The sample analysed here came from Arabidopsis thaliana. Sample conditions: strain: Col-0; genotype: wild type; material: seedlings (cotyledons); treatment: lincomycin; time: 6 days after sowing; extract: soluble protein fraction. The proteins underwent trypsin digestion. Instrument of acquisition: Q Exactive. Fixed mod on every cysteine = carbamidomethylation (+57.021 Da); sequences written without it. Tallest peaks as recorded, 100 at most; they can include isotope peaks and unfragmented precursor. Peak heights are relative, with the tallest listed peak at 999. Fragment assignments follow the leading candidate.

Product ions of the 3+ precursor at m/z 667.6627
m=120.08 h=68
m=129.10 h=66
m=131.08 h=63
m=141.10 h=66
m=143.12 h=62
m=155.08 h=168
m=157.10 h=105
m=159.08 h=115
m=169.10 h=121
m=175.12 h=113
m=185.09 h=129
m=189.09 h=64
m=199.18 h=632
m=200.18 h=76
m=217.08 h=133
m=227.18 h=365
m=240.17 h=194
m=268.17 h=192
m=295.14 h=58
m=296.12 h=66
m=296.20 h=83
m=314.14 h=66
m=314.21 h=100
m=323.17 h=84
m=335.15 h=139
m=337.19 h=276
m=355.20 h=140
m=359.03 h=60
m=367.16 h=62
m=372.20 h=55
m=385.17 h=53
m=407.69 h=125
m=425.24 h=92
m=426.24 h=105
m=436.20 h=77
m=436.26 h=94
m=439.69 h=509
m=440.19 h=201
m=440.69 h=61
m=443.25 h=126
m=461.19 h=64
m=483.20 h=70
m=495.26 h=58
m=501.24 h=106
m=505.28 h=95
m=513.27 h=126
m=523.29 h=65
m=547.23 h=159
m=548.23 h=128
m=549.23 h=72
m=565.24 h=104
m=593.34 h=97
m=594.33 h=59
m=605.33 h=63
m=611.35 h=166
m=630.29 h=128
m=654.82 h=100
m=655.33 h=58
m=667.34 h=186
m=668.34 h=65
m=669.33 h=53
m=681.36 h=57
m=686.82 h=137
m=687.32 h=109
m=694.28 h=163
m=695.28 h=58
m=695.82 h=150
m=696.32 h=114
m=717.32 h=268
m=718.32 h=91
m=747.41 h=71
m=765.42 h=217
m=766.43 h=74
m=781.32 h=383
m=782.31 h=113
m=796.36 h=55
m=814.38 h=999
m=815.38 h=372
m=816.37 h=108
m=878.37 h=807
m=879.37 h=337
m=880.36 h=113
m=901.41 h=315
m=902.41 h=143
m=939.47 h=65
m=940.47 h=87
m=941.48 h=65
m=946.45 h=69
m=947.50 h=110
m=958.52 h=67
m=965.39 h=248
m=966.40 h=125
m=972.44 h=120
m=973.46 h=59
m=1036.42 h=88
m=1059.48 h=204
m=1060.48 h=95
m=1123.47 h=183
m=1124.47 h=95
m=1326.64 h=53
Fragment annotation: 175.12 = y1, 436.20 = y3, 565.24 = y4, 694.28 = y5, 781.32 = y6, 878.37 = y7, 439.69 = y7^2, 965.39 = y8, 483.20 = y8^2, 1036.42 = y9, 1123.47 = y10, 695.82 = y13^2, 227.18 = b2, 314.21 = b3, 443.25 = b4, 611.35 = b6, 765.42 = b8, 372.20 = y3-CH4SO, 501.24 = y4-CH4SO, 547.23 = y4-H2O, 630.29 = y5-CH4SO, 717.32 = y6-CH4SO, 814.38 = y7-CH4SO, 407.69 = y7-CH4SO^2, 901.41 = y8-CH4SO, 972.44 = y9-CH4SO, 1059.48 = y10-CH4SO, 1326.64 = y13-CH4SO, 686.82 = y13-H2O^2, 296.20 = b3-H2O, 425.24 = b4-H2O, 593.34 = b6-H2O, 747.41 = b8-H2O, 199.18 = a2, 131.08 = internal SA-CO, 141.10 = internal PA-CO, 155.08 = internal PG, 157.10 = internal SP-CO, 159.08 = internal SA, 169.10 = internal PA, 185.09 = internal SP, 189.09 = internal SE-CO, 217.08 = internal SE, 268.17 = internal PGI, 296.12 = internal SEP-H2O, 314.14 = internal SEP, 323.17 = internal PAPG, 355.20 = internal PGIS, 385.17 = internal SEPA, 426.24 = internal PGISA, 436.26 = internal PAPGI, 513.27 = internal PGISAS, 523.29 = internal PAPGIS, 200.18 = a2+i, 440.19 = y7^2+i, 440.69 = y7^2+2i, 594.33 = b6-H2O+i, 687.32 = y13-H2O^2+i, 695.28 = y5+i, 696.32 = y13^2+i, 718.32 = y6-CH4SO+i, 766.43 = b8+i, 815.38 = y7-CH4SO+i, 816.37 = y7-CH4SO+2i, 879.37 = y7+i, 902.41 = y8-CH4SO+i, 966.40 = y8+i, 1060.48 = y10-CH4SO+i, 1124.47 = y10+i
Candidate: LLSEPAPGISASPSEENM(ox)R (very high)
Molecular formula: C83H137N23O32S; Monoisotopic mass: 1999.9521 Da; Intensity explained: 81%; Backbone bonds with an ion: 14 of 18; Source protein: Ubiquitin-conjugating enzyme E2 36 (UBC36, Q9FZ48); Location: 17-35; Species: Arabidopsis thaliana; Measured neutral mass: 1999.966 Da; Residues the ladder does not order: P5-A6, P7-G8, N17-M18